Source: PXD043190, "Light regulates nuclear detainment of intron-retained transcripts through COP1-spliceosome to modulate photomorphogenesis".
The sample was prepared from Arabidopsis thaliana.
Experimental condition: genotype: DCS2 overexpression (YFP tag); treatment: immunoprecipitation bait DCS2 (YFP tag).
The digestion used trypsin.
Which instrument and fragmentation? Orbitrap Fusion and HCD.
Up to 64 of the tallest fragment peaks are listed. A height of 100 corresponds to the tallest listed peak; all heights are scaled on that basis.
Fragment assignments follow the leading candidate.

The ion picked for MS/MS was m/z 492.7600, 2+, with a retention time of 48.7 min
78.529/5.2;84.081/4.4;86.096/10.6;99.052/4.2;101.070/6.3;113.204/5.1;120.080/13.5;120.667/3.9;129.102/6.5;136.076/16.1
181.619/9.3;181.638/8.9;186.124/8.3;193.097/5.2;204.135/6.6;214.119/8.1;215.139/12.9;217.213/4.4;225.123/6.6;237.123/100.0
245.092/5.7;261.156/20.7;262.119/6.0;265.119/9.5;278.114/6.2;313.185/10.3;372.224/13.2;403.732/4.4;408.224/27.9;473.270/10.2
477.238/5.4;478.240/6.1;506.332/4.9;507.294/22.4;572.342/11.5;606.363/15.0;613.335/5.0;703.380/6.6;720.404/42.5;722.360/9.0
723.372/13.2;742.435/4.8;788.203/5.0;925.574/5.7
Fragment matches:
- 84.081: K-NH3 immonium
- 120.080: F immonium
- 129.102: y1-H2O
- 136.076: Y immonium
- 186.124: y2-H2O
- 204.135: y2
- 214.119: NV internal
- 237.123: a2
- 261.156: y3
- 262.119: FGG internal
- 265.119: b2
- 278.114: YN internal
- 408.224: y4
- 507.294: y5
- 606.363: y6
- 703.380: y7-NH3
- 720.404: y7
Top hit: TYNVVFGGK (high)
Intensity explained: 62%
Cleavages seen: 6 of 8
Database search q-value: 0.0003
Neutral mass: 983.505 Da
Cleavage: one end was not made by the enzyme
Residues the ladder does not order: T1-Y2, G8-K9